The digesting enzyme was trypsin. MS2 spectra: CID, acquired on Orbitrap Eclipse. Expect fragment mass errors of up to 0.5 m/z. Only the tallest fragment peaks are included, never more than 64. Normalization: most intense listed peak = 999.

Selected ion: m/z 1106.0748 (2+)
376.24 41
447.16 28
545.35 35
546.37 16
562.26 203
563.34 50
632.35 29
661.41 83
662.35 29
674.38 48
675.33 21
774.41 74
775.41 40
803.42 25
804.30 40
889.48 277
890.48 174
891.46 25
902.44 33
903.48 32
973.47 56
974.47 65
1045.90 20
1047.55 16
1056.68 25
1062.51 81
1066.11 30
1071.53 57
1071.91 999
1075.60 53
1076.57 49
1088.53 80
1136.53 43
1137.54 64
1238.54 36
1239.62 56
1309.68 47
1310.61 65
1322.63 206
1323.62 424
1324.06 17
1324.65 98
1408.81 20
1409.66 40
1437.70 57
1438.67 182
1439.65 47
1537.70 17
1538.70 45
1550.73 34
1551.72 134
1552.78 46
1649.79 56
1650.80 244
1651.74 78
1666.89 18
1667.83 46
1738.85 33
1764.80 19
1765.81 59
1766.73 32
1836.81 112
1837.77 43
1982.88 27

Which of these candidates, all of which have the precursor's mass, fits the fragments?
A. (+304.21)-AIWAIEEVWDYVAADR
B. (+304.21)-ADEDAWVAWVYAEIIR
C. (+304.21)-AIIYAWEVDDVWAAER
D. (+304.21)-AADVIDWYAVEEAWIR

(+304.21)-AADVIDWYAVEEAWIR (D). Matching the b and y ions to the spectrum gives 2 for A, 1 for B, 4 for C and 23 for D.

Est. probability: 99%
Peak assignments:
545.35,y4
674.38,y5
803.42,y6
902.44,y7
973.47,y8
1136.53,y9
1322.63,y10
1437.70,y11
1550.73,y12
1649.79,y13
1764.80,y14
376.24,b1
447.16,b2
562.26,b3
661.41,b4
774.41,b5
889.48,b6
1075.60,b7
1238.54,b8
1309.68,b9
1408.81,b10
1537.70,b11
1666.89,b12
1047.55,a7
546.37,y4+i
563.34,b3+i
662.35,b4+i
675.33,y5+i
775.41,b5+i
890.48,b6+i